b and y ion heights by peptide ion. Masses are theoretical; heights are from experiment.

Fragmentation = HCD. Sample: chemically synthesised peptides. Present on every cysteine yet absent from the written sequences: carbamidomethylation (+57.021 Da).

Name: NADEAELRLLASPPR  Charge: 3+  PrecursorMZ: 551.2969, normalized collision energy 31
175.119	2	y1
186.087	17	b2
301.114	3	b3
369.224	5	y3
430.157	1	b4
450.215	2	b8++
455.285	3	y8++
456.257	6	y4
511.827	16	y9++
527.294	13	y5
576.348	14	y10++
611.867	31	y11++
640.378	3	y6
676.388	37	y12++
733.902	100	y13++
753.462	2	y7
769.420	18	y14++

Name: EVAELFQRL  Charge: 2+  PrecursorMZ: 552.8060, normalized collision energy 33
229.118	19	b2
288.203	11	y2
300.155	7	b3
338.711	2	y5++
416.262	24	y3
429.198	4	b4
563.330	81	y4
676.414	69	y5
805.457	41	y6
876.494	100	y7
975.562	2	y8

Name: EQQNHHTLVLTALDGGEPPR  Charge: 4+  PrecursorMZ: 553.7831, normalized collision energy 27
175.119	12	y1
185.116	12	y3++
272.172	4	y2
306.659	3	y6++
364.172	3	y7++
369.224	100	y3
494.733	9	b8++
498.267	12	y4
544.268	42	b9++
553.281	73	b15+++
555.289	18	y5
600.810	26	b10++
612.310	39	y6
651.333	26	b11++
652.341	3	y18+++
686.852	49	b12++
727.337	48	y7
743.394	12	b13++
800.908	12	b14++
857.929	3	b16++
1087.528	3	b9

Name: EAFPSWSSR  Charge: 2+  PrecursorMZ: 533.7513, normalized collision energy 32
175.119	3	y1
201.087	34	b2
262.151	2	y2
348.155	2	b3
349.183	12	y3
360.177	62	y6++
433.711	10	y7++
535.262	18	y4
622.294	33	y5
719.347	100	y6
866.416	9	y7

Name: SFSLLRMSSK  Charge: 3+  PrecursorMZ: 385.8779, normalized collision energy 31
147.113	41	y1
234.145	21	y2
235.108	26	b2
361.205	13	y6++
417.747	30	y7++
461.263	100	y8++
534.797	6	y9++
608.318	24	y5
721.403	82	y6
834.487	5	y7
921.519	14	y8